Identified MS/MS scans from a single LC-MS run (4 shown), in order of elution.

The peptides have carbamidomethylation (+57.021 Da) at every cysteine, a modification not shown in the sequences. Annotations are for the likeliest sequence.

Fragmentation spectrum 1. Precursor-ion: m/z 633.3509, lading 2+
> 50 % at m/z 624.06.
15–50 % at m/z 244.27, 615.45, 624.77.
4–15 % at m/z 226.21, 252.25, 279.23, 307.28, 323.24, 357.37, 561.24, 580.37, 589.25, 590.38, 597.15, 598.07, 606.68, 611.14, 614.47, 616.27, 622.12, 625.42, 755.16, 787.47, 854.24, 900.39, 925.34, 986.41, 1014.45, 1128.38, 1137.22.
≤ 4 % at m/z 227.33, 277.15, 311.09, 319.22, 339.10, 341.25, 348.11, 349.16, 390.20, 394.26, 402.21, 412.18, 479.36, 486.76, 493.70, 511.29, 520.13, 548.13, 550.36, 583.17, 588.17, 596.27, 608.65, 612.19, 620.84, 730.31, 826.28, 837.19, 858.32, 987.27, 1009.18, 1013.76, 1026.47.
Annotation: 1128.38 (y10), 1014.45 (y9), 854.24 (b7), 787.47 (y7), 925.34 (b8), 900.39 (y8), 755.16 (b6), 348.11 (b3-H2O), 412.18 (y4), 341.25 (y3), 1026.47 (b9), 511.29 (y5)
Top hit: HNNLYLVATSK[+6.0201] 0.99

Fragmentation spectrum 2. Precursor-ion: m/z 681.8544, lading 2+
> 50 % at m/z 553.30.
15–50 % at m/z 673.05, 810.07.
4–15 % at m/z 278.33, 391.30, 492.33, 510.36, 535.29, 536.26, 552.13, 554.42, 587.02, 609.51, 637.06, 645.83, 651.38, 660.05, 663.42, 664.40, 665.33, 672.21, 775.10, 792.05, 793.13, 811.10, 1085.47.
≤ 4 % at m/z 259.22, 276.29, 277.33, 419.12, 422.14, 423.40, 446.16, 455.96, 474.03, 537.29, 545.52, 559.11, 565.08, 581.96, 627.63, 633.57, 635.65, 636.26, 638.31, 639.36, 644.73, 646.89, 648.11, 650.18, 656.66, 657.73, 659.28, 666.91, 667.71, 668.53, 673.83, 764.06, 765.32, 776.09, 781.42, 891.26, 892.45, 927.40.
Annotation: 553.30 (y4), 673.05 (precursor-H2O^2+), 810.07 (b7), 793.13 (b7-NH3), 391.30 (y6^2+), 554.42 (y4 M+1), 811.10 (b7 M+1), 535.29 (y4-H2O), 651.38 (y5-NH3), 278.33 (y2), 1085.47 (b9), 419.12 (b4), 565.08 (b5-NH3), 781.42 (y6), 259.22 (b3)
Top hit: SGNCYLDIR[+6.0201]PR[+6.0201] 0.99

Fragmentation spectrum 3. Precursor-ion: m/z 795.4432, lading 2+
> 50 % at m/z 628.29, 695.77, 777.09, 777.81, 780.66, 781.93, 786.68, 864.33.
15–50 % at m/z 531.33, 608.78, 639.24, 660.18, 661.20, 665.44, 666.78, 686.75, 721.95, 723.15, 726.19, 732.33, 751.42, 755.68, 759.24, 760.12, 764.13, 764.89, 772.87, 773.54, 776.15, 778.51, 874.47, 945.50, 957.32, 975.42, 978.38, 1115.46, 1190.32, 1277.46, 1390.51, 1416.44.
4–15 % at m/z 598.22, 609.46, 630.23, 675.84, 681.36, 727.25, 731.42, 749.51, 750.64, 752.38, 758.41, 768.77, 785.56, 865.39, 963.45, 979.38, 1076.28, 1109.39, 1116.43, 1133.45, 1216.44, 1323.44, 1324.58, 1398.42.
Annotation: 786.68 (precursor-H2O^2+), 864.33 (y8), 978.38 (y9), 726.19 (b6), 665.44 (y12^2+), 1115.46 (y10), 608.78 (y11^2+), 721.95 (y13^2+), 865.39 (y8 M+1), 979.38 (y9 M+1), 1216.44 (y11), 727.25 (b6 M+1), 1109.39 (b10), 1323.44 (b12), 1116.43 (y10 M+1)
Top hit: FLITHNPTNATLNK[+6.0201] 0.99

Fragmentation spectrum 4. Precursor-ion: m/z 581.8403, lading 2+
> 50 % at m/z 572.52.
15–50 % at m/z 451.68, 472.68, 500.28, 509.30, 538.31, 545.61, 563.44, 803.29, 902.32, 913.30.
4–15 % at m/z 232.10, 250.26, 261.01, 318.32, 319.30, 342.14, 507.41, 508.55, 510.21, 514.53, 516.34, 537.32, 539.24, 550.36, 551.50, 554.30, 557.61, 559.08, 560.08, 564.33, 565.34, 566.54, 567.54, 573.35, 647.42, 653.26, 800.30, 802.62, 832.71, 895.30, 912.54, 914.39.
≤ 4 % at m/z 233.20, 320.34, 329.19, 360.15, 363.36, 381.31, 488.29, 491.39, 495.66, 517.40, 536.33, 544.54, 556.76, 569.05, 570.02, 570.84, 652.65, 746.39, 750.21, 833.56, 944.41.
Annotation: 572.52 (precursor-H2O^2+), 913.30 (b8), 803.29 (y7), 500.28 (y9^2+), 902.32 (y8), 451.68 (y8^2+), 250.26 (y2), 647.42 (y5), 516.34 (b5), 261.01 (b2), 653.26 (b6), 895.30 (b8-H2O), 232.10 (y2-H2O), 800.30 (b7), 342.14 (b3-H2O), 914.39 (b8 M+1), 746.39 (y6), 363.36 (y3), 360.15 (b3), 517.40 (b5 M+1)
Top hit: YPVGVHFLPK[+6.0201] 0.99

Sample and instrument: The sample was sourced from Mus musculus. Proteolysis: trypsin. The spectra were recorded on LTQ Orbitrap. MS2 resolution: low (0.5 m/z tolerance).